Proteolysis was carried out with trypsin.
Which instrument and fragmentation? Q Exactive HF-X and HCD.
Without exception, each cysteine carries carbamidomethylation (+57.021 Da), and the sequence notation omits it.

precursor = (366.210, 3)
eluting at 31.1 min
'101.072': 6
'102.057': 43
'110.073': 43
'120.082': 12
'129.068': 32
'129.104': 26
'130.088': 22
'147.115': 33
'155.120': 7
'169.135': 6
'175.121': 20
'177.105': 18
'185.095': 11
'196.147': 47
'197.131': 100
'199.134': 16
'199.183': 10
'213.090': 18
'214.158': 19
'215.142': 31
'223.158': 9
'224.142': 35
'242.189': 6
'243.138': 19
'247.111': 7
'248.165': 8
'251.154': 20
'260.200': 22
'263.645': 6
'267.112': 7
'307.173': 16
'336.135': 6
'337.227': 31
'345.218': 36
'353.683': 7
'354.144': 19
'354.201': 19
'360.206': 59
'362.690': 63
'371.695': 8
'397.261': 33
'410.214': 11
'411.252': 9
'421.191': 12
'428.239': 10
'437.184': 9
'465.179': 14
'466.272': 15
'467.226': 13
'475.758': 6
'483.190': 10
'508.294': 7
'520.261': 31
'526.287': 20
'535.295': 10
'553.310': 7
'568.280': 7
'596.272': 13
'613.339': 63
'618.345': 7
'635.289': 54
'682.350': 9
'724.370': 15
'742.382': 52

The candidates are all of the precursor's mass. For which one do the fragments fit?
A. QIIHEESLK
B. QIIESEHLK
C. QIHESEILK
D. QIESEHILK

The answer is B, QIIESEHLK.

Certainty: 99%
Annotation: y1 +K = 147.115, y2 +L = 260.200, y3 +H = 397.261, y3^2 = 199.134, y5 +SE = 613.339, y5^2 = 307.173, y6 +E = 742.382, y6^2 = 371.695, y7^2 +I = 428.239, b8^2 = 475.758, y1-18 = 129.104, y1-17 = 130.088, y2-18 = 242.189, y4-18 = 508.294, y6-18 = 724.370, y6-18^2 = 362.690, b2-18 = 224.142, b3-18 = 337.227, b4-18 = 466.272, b5-18 = 553.310, b6-18 = 682.350, a1 = 101.072, a2 = 214.158, prec-18^3 = 360.206, internal IE-28 = 215.142, internal HL-28 = 223.158, internal IE = 243.138, internal HL = 251.154, internal EH = 267.112, internal SEH-18 = 336.135, internal SEH = 354.144, internal ESEH = 483.190, imm. E = 102.057, imm. H = 110.073